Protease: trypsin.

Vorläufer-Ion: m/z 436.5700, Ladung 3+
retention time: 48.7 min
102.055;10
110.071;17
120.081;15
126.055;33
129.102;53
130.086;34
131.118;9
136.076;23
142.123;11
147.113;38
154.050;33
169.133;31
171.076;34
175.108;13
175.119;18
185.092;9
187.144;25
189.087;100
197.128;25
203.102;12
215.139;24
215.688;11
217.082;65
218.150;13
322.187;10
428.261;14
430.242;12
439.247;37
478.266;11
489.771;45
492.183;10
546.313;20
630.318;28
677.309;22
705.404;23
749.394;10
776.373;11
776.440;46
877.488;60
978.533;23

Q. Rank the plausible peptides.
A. SELTTAARPYAK [99%]

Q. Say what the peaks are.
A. {"y1": 147.113, "y2": 218.150, "y4": 478.266, "y6": 705.404, "y7": 776.440, "y8": 877.488, "y8++": 439.247, "y9": 978.533, "y9++": 489.771, "y10++": 546.313, "b2": 217.082, "y1-H2O": 129.102, "y1-NH3": 130.086, "y8-H2O++": 430.242, "a2": 189.087, "TT-CO internal": 175.108, "TT-H2O internal": 185.092, "LT-CO internal": 187.144, "LT-H2O internal": 197.128, "TT internal": 203.102, "LT internal": 215.139, "immonium E": 102.055, "immonium Y": 136.076}

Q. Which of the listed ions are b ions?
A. b2.